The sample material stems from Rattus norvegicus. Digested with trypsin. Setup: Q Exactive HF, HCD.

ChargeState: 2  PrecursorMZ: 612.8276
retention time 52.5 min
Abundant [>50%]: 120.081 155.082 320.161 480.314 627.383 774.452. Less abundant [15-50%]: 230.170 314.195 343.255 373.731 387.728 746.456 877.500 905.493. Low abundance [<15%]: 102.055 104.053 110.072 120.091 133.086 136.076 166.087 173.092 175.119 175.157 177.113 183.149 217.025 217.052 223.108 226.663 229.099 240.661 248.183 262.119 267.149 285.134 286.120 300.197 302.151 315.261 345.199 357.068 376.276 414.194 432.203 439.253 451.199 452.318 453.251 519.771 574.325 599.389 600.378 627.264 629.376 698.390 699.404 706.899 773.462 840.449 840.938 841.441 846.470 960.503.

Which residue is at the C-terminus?
It is phenylalanine (F).

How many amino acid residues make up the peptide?
Length: 8 residues.

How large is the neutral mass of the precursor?
1223.641 Da, found by subtracting 1.00728 from the m/z and multiplying the difference by 2.

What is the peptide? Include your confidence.
[TMT6plex]-LHFFMPGF
Confidence: 0.99

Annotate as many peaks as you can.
{"104.053": "imm(M)", "110.072": "imm(H)", "120.081": "imm(F)", "155.082": "int(PG)", "166.087": "y1", "223.108": "y2", "229.099": "int(MP)", "230.170": "whole tag", "285.134": "int(HF)", "286.120": "int(MPG)", "302.151": "y3-H2O", "315.261": "a1", "320.161": "y3", "343.255": "b1", "387.728": "b4++", "432.203": "int(HFF)", "451.199": "y4", "452.318": "a2", "453.251": "b5++", "480.314": "b2", "599.389": "a3", "627.383": "b3", "746.456": "a4", "774.452": "b4", "877.500": "a5", "905.493": "b5"}

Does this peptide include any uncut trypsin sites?
There are none.

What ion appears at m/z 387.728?
The peak at m/z 387.728 is the ion b4++, which here means the first 4 residues (LHFF), charge 2+.